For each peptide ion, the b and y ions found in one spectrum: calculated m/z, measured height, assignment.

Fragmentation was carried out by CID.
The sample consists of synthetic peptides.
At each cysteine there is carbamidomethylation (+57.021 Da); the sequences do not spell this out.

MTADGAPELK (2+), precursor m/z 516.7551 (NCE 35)
800.4149 ; intensité 1000 [y8]
233.0954 ; intensité 240 [b2]
729.3777 ; intensité 200 [y7]
486.2922 ; intensité 160 [y4]
614.3508 ; intensité 130 [y6]
304.1326 ; intensité 70 [b3]
419.1595 ; intensité 70 [b4]
547.2181 ; intensité 60 [b6]
451.2349 ; intensité 50 [y9 2+]
260.1969 ; intensité 30 [y2]
557.3293 ; intensité 30 [y5]
773.3134 ; intensité 30 [b8]
886.3975 ; intensité 30 [b9]
400.7111 ; intensité 20 [y8 2+]
476.1810 ; intensité 20 [b5]

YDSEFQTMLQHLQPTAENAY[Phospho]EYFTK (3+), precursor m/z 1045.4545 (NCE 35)
757.3160 ; intensité 1000 [y12 2+]
1513.6246 ; intensité 740 [y12]
1621.7316 ; intensité 500 [b13]
1002.3873 ; intensité 460 [b8]
1320.5957 ; intensité 400 [y21 2+]
1001.4016 ; intensité 360 [y7]
1115.4445 ; intensité 320 [y8]
811.3694 ; intensité 300 [b13 2+]
1067.4810 ; intensité 300 [b18 2+]
1132.5083 ; intensité 290 [y18 2+]
1183.0321 ; intensité 230 [y19 2+]
930.3645 ; intensité 220 [y6]
945.9382 ; intensité 200 [b16 2+]
1315.5242 ; intensité 180 [y10]
1428.6329 ; intensité 140 [y23 2+]
1010.4595 ; intensité 120 [b17 2+]
1244.4871 ; intensité 120 [y9]
558.2922 ; intensité 100 [y4]
1493.6730 ; intensité 100 [b12]
1494.6254 ; intensité 90 [b24 2+]
770.2991 ; intensité 70 [b6]
395.2289 ; intensité 60 [y3]
687.3348 ; intensité 60 [y5]
1385.1169 ; intensité 60 [y22 2+]
1416.5719 ; intensité 60 [y11]
495.1722 ; intensité 50 [b4]
642.2406 ; intensité 50 [b5]
821.3453 ; intensité 50 [y13 2+]
910.4196 ; intensité 50 [b15 2+]
1380.5889 ; intensité 50 [b11]
1486.1465 ; intensité 50 [y24 2+]
690.7981 ; intensité 40 [b11 2+]
747.3401 ; intensité 40 [b12 2+]
871.3469 ; intensité 40 [b7]
1102.9995 ; intensité 40 [b19 2+]
1243.5299 ; intensité 40 [b10]
366.1296 ; intensité 30 [b3]
708.7896 ; intensité 30 [y11 2+]
859.8958 ; intensité 30 [b14 2+]
1247.0614 ; intensité 30 [y20 2+]
1444.1014 ; intensité 30 [b23 2+]
658.2657 ; intensité 20 [y10 2+]
877.8873 ; intensité 20 [y14 2+]
1224.5143 ; intensité 20 [b20 2+]
1289.0356 ; intensité 20 [b21 2+]
344.1711 ; intensité 10 [y5 2+]
1370.5673 ; intensité 10 [b22 2+]
1754.7673 ; intensité 10 [y14]

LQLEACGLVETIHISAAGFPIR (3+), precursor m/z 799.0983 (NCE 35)
1077.5724 ; intensité 1000 [y20 2+]
1021.0304 ; intensité 440 [y19 2+]
920.9905 ; intensité 360 [y17 2+]
840.9752 ; intensité 280 [y16 2+]
956.5091 ; intensité 280 [y18 2+]
731.4199 ; intensité 170 [y7]
755.9225 ; intensité 130 [y14 2+]
772.3658 ; intensité 120 [b7]
706.3882 ; intensité 70 [y13 2+]
789.4214 ; intensité 70 [b14 2+]
1068.5948 ; intensité 70 [y10]
732.8794 ; intensité 60 [b13 2+]
818.4519 ; intensité 60 [y8]
931.5359 ; intensité 60 [y9]
589.3456 ; intensité 50 [y5]
641.8669 ; intensité 50 [y12 2+]
660.3828 ; intensité 50 [y6]
1113.5609 ; intensité 50 [b10]
355.2340 ; intensité 40 [b3]
555.3137 ; intensité 40 [b5]
715.3444 ; intensité 40 [b6]
812.4645 ; intensité 40 [y15 2+]
868.4560 ; intensité 40 [b16 2+]
242.1499 ; intensité 30 [b2]
591.3431 ; intensité 30 [y11 2+]
932.4853 ; intensité 30 [b18 2+]
1054.5459 ; intensité 30 [b20 2+]
484.2766 ; intensité 20 [b4]
532.3242 ; intensité 20 [y4]
534.8011 ; intensité 20 [y10 2+]
885.4499 ; intensité 20 [b8]
984.5182 ; intensité 20 [b9]
1006.0195 ; intensité 20 [b19 2+]
385.2558 ; intensité 10 [y3]

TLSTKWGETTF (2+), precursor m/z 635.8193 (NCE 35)
1056.4996 ; intensité 1000 [y9]
553.2798 ; intensité 369 [b10 2+]
740.3250 ; intensité 357 [y6]
531.3137 ; intensité 250 [b5]
215.1390 ; intensité 238 [b2]
903.4570 ; intensité 238 [b8]
554.2457 ; intensité 155 [y5]
1004.5048 ; intensité 143 [b9]
969.4677 ; intensité 131 [y8]
528.7535 ; intensité 119 [y9 2+]
717.3930 ; intensité 119 [b6]
868.4199 ; intensité 119 [y7]
267.1339 ; intensité 107 [y2]
368.1816 ; intensité 95 [y3]
774.4145 ; intensité 83 [b7]
1105.5524 ; intensité 83 [b10]
452.2322 ; intensité 71 [b8 2+]
497.2242 ; intensité 48 [y4]
302.1711 ; intensité 36 [b3]
403.2187 ; intensité 36 [b4]
585.2955 ; intensité 36 [y10 2+]
502.7560 ; intensité 24 [b9 2+]
434.7136 ; intensité 12 [y7 2+]

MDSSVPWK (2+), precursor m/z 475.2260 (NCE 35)
703.3774 ; intensité 1000 [y6]
430.2449 ; intensité 560 [y3]
818.4043 ; intensité 530 [y7]
247.0747 ; intensité 390 [b2]
520.2072 ; intensité 150 [b5]
616.3453 ; intensité 120 [y5]
529.3133 ; intensité 100 [y4]
334.1067 ; intensité 60 [b3]
617.2599 ; intensité 60 [b6]
333.1921 ; intensité 30 [y2]
421.1388 ; intensité 30 [b4]
147.1128 ; intensité 20 [y1]
352.1923 ; intensité 20 [y6 2+]
803.3392 ; intensité 20 [b7]

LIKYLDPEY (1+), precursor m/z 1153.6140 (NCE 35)
746.4447 ; intensité 1000 [b6]
972.5400 ; intensité 160 [b8]
518.3337 ; intensité 140 [b4]
631.4178 ; intensité 130 [b5]
927.4458 ; intensité 130 [y7]
408.1765 ; intensité 40 [y3]
799.3509 ; intensité 40 [y6]
523.2035 ; intensité 20 [y4]
355.2704 ; intensité 10 [b3]

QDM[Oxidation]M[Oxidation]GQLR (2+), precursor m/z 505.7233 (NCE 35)
473.2831 ; intensité 1000 [y4]
288.2030 ; intensité 730 [y2]
441.6940 ; intensité 300 [y7 2+]
175.1190 ; intensité 180 [y1]
416.2616 ; intensité 140 [y3]
620.3185 ; intensité 110 [y5]
767.3539 ; intensité 90 [y6]
882.3808 ; intensité 90 [y7]
836.3277 ; intensité 70 [b7]
244.0928 ; intensité 60 [b2]
384.1806 ; intensité 60 [y6 2+]
391.1282 ; intensité 60 [b3]
538.1636 ; intensité 60 [b4]
595.1851 ; intensité 60 [b5]
310.6629 ; intensité 50 [y5 2+]
723.2437 ; intensité 50 [b6]

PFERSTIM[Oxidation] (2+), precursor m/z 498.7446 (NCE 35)
831.4359 ; intensité 1000 [b7]
752.3607 ; intensité 636 [y6]
467.2170 ; intensité 591 [y4]
166.0532 ; intensité 439 [y1]
718.3519 ; intensité 242 [b6]
899.4291 ; intensité 242 [y7]
416.2216 ; intensité 227 [b7 2+]
359.6796 ; intensité 182 [b6 2+]
245.1284 ; intensité 167 [b2]
279.1373 ; intensité 151 [y2]
623.3181 ; intensité 151 [y5]
374.1711 ; intensité 136 [b3]
530.2722 ; intensité 91 [b4]
380.1850 ; intensité 76 [y3]
617.3042 ; intensité 76 [b5]
450.2182 ; intensité 45 [y7 2+]
376.6840 ; intensité 30 [y6 2+]

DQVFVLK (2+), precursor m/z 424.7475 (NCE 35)
605.4021 ; intensité 1000 [y5]
244.0928 ; intensité 520 [b2]
506.3337 ; intensité 420 [y4]
343.1612 ; intensité 140 [b3]
260.1969 ; intensité 80 [y2]
359.2653 ; intensité 80 [y3]
702.3821 ; intensité 80 [b6]
147.1128 ; intensité 50 [y1]
589.2980 ; intensité 50 [b5]
367.2340 ; intensité 30 [y6 2+]
490.2296 ; intensité 30 [b4]

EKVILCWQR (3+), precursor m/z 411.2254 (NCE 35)
489.2568 ; intensité 1000 [y3]
325.1474 ; intensité 521 [y4 2+]
649.2875 ; intensité 281 [y4]
303.1775 ; intensité 208 [y2]
381.6894 ; intensité 167 [y5 2+]
245.1321 ; intensité 146 [y3 2+]
175.1190 ; intensité 115 [y1]
551.8131 ; intensité 94 [y8 2+]
292.1943 ; intensité 83 [b5 2+]
372.2097 ; intensité 52 [b6 2+]
529.2786 ; intensité 52 [b8 2+]
583.3813 ; intensité 52 [b5]
487.7657 ; intensité 42 [y7 2+]
438.2314 ; intensité 21 [y6 2+]
470.2973 ; intensité 21 [b4]
235.6523 ; intensité 10 [b4 2+]
357.2133 ; intensité 10 [b3]

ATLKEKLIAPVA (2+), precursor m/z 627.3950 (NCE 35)
968.6139 ; intensité 1000 [y9]
583.3813 ; intensité 540 [y6]
286.1761 ; intensité 470 [y3]
897.5768 ; intensité 450 [b8]
357.2133 ; intensité 270 [y4]
840.5189 ; intensité 170 [y8]
541.3526 ; intensité 90 [y10 2+]
484.8106 ; intensité 80 [y9 2+]
533.3370 ; intensité 80 [b10 2+]
591.8765 ; intensité 70 [y11 2+]
711.4763 ; intensité 70 [y7]
543.3137 ; intensité 60 [b5]
784.4927 ; intensité 60 [b7]
671.4086 ; intensité 50 [b6]
470.2973 ; intensité 30 [y5]
414.2711 ; intensité 20 [b4]
1081.6980 ; intensité 20 [y10]
189.1234 ; intensité 10 [y2]

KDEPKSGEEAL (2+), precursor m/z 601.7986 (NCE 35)
830.4254 ; intensité 1000 [y8]
536.2513 ; intensité 892 [b10 2+]
1074.4950 ; intensité 703 [y10]
373.1718 ; intensité 554 [b3]
959.4680 ; intensité 311 [y9]
500.7327 ; intensité 297 [b9 2+]
871.4156 ; intensité 216 [b8]
518.2457 ; intensité 176 [y5]
1000.4582 ; intensité 149 [b9]
244.1292 ; intensité 135 [b2]
470.2245 ; intensité 122 [b4]
480.2376 ; intensité 108 [y9 2+]
436.2114 ; intensité 81 [b8 2+]
733.3727 ; intensité 81 [y7]
537.7511 ; intensité 68 [y10 2+]
685.3515 ; intensité 68 [b6]
742.3730 ; intensité 68 [b7]
332.1816 ; intensité 54 [y3]
1071.4952 ; intensité 54 [b10]
203.1390 ; intensité 41 [y2]
299.6634 ; intensité 27 [b5 2+]
343.1794 ; intensité 27 [b6 2+]
415.7163 ; intensité 27 [y8 2+]
461.2242 ; intensité 27 [y4]
367.1900 ; intensité 14 [y7 2+]
371.6901 ; intensité 14 [b7 2+]